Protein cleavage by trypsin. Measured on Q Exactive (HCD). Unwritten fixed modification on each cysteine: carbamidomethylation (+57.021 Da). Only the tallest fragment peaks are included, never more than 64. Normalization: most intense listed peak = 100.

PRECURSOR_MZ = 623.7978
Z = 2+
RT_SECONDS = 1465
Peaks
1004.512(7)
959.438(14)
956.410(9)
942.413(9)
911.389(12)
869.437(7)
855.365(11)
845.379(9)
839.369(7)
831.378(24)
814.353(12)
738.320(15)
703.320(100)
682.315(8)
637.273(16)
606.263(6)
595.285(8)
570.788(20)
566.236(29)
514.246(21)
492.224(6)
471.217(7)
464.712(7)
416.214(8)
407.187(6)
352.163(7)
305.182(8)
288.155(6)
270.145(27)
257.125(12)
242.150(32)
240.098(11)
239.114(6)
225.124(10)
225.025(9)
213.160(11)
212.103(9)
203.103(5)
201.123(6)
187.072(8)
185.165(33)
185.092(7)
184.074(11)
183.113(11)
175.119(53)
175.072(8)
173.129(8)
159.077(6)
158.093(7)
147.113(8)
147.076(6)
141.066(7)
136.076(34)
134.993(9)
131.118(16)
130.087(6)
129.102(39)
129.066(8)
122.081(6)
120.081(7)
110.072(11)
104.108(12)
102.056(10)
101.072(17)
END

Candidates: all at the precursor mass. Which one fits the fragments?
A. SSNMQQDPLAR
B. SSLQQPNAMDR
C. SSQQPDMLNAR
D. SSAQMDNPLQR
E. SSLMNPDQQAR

Answer: B

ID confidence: 99%
Fragment ions: 101.072 is Imm-Q, 147.076 is a2, 158.093 is y1-NH3, 175.072 is b2, 175.119 is y1, 270.145 is b3-H2O, 288.155 is b3, 352.163 is y6^2+, 407.187 is y7-H2O^2+, 416.214 is b4, 471.217 is y8-H2O^2+, 492.224 is y4, 606.263 is y5, 703.320 is y6, 814.353 is y7-NH3, 831.378 is y7, 942.413 is y8-NH3, 959.438 is y8